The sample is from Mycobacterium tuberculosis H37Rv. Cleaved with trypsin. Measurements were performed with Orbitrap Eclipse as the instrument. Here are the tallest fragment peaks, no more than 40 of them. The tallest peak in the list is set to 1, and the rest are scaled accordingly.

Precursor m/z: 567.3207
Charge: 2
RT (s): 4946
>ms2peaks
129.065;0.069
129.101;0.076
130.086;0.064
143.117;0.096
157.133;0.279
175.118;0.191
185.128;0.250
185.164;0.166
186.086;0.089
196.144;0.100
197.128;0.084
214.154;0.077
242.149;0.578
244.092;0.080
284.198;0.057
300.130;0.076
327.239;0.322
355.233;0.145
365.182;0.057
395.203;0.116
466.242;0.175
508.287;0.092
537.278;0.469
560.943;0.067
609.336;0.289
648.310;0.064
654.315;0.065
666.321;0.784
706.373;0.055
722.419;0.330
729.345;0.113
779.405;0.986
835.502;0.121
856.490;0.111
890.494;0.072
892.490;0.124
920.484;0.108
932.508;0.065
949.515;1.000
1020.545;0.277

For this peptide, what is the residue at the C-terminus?
R = arginine.

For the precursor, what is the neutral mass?
1132.627 Da; that is (m/z − 1.00728) times 2.

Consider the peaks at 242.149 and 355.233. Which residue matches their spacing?
Observed 113.084, residue mass 113.084, matched to leucine or isoleucine (L/I).

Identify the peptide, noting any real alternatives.
1. LAGLLEAAGYR 99%

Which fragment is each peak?
129.065 → int. AG
157.133 → a2
175.118 → y1
185.128 → b2
214.154 → a3
242.149 → b3
284.198 → int. GLL
327.239 → a4
355.233 → b4
395.203 → y3
466.242 → y4
537.278 → y5
648.310 → y6-H2O
666.321 → y6
779.405 → y7
892.490 → y8
949.515 → y9
1020.545 → y10
Likely interfering peptide: GQNLLTGYIR [z=2] - b2 186.086, b3 300.130, y4 508.287, y5 609.336, y6 722.419, y7 835.502